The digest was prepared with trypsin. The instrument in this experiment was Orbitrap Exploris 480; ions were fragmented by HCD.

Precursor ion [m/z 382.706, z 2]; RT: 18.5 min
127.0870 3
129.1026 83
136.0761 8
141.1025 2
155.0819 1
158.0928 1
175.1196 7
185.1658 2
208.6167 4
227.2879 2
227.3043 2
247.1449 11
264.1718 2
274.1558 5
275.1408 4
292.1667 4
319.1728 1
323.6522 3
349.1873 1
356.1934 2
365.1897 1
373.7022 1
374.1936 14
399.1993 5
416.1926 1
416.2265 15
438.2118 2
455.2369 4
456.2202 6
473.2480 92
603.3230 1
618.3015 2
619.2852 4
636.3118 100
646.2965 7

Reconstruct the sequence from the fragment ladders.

Precursor m/z 382.706, charge 2+, neutral mass 763.397 Da.

y series, reading in from the C-terminus, initial value water plus a proton (19.018):
y1 175.1196: +156.1018 = R
y3 319.1728: +144.0532 = perhaps G + S (order unknown)
y4 416.2265: +97.0537 = P
y5 473.2480: +57.0215 = G
y6 636.3118: +163.0638 = Y
Last y -> MH+ (whole peptide): 128.09 = K

In the b series, reading runs from the N-terminus and begins at a proton (1.007):
b2 292.1667: +291.1594 = perhaps K + Y (order unknown)
b3 349.1873: +57.0206 = G

That gives KYGP{144.0532}R; these steps do not settle the rest.

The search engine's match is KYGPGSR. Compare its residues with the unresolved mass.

Gap 144.0532 -> GS (144.053)
Calculated mass 763.398 Da; observed 763.397 Da.

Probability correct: 0.99
Peak annotations:
ion	m/z
GP-CO internal	127.0870
immonium Y	136.0761
GP internal	155.0819
y_1-NH3	158.0928
y_1	175.1196
y_4++	208.6167
a_2	264.1718
b_2-H2O	274.1558
b_2-NH3	275.1408
b_2	292.1667
y_3	319.1728
b_3	349.1873
precursor-H2O++	373.7022
precursor-NH3++	374.1936
y_4-NH3	399.1993
y_4	416.2265
y_5-H2O	455.2369
y_5-NH3	456.2202
y_5	473.2480
y_6-H2O	618.3015
y_6-NH3	619.2852
y_6	636.3118